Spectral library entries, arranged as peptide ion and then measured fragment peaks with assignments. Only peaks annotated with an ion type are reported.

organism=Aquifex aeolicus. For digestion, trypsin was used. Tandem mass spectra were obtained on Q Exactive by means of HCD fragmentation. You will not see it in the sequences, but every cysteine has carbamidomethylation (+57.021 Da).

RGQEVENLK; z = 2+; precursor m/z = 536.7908
• 226.082: 44 internal EN-H2O
• 244.092: 60 internal EN
• 260.197: 190 y2
• 285.654: 42 b5²⁺
• 342.189: 31 b3
• 350.175: 33 b6²⁺
• 357.215: 60 y3-NH3
• 374.240: 130 y3
• 463.738: 33 b8²⁺
• 471.231: 241 b4
• 527.782: 56 parent-H2O²⁺
• 528.279: 323 parent-NH3²⁺
• 542.303: 42 a5
• 570.301: 259 b5
• 602.351: 30 y5
• 671.350: 72 a6
• 682.317: 44 b6-NH3
• 699.343: 568 b6
• 785.392: 79 a7
• 796.362: 86 b7-NH3
• 813.385: 999 b7
• 898.476: 477 a8
• 909.447: 46 b8-NH3
• 916.476: 35 y8
• 926.469: 391 b8
Reliability: very strong

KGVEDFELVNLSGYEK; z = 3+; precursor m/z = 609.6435
• 185.165: 250 internal LV-CO
• 199.107: 214 b4-NH3²⁺
• 213.159: 205 internal LV
• 496.240: 306 y4
• 529.258: 190 b5
• 583.272: 754 y5
• 676.328: 248 b6
• 696.355: 323 y6
• 805.372: 968 b7
• 810.398: 999 y7
• 892.442: 147 y8-NH3
• 909.465: 235 y8
• 918.455: 970 b8
• 1017.520: 228 b9
• 1131.577: 172 b10
Reliability: very strong

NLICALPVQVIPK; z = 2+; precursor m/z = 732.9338
• 197.128: 196 internal PV
• 200.139: 902 a2
• 226.155: 132 y2-H2O
• 228.134: 823 b2
• 232.074: 78 internal CA
• 244.165: 999 y2
• 274.122: 95 internal IC
• 325.187: 254 internal PVQ
• 341.218: 490 b3
• 345.159: 283 internal ICA
• 357.249: 147 y3
• 424.255: 455 internal PVQV
• 537.339: 403 internal PVQVI
• 572.288: 133 b5
• 780.497: 682 y7
• 881.492: 164 b8
• 893.581: 189 y8
• 964.620: 259 y9
• 1124.648: 522 y10
• 1237.739: 142 y11
Reliability: very strong

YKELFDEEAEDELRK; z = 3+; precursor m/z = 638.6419
• 292.165: 502 b2
• 545.342: 412 y4
• 660.366: 745 y5
• 690.822: 389 y11²⁺
• 747.359: 499 y12²⁺
• 789.415: 999 y6
• 802.877: 332 y13-H2O²⁺
• 811.876: 633 y13²⁺
• 860.448: 994 y7
• 989.489: 407 y8
Reliability: very strong